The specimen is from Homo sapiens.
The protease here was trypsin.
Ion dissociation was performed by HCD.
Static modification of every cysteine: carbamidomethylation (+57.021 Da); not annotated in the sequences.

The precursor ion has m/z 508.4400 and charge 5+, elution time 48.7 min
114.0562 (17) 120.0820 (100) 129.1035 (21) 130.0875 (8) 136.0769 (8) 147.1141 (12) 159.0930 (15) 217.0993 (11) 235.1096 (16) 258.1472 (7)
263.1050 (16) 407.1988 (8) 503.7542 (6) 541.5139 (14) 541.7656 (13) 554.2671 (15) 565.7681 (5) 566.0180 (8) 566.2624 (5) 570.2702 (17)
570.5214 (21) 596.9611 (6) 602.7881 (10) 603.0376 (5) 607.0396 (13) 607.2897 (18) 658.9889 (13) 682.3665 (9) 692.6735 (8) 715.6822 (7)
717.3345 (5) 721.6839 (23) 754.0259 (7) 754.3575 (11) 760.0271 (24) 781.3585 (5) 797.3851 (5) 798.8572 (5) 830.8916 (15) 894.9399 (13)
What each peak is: b_1 = 114.0562; imm F = 120.0820; y_1-H2O = 129.1035; y_1-NH3 = 130.0875; imm Y = 136.0769; y_1 = 147.1141; imm W = 159.0930; internal-FD-CO = 235.1096; y_2-H2O = 258.1472; internal-FD = 263.1050; y_3 = 407.1988; y_4 = 554.2671; y_14+++ = 596.9611; y_15+++ = 658.9889; y_5 = 682.3665; y_16+++ = 692.6735; y_17+++ = 721.6839; y_18+++ = 760.0271; y_12++ = 781.3585; y_6 = 797.3851; y_13++ = 830.8916; y_14++ = 894.9399
Potential peptides:
* [+42.0106]-AFDSTWKVDRSENYDKFMEK (secure, 99%)
Modified residues: acetylation on the N-terminus | Calculated mass: 2537.1533 Da | Error: +4.1 ppm | Bond coverage: 13 of 19 | From protein: Fatty acid-binding protein, intestinal (FABP2, P12104) | Protein positions: 2-21 | Organism: Homo sapiens | Order taken from the database: D9-Y14, M18-E19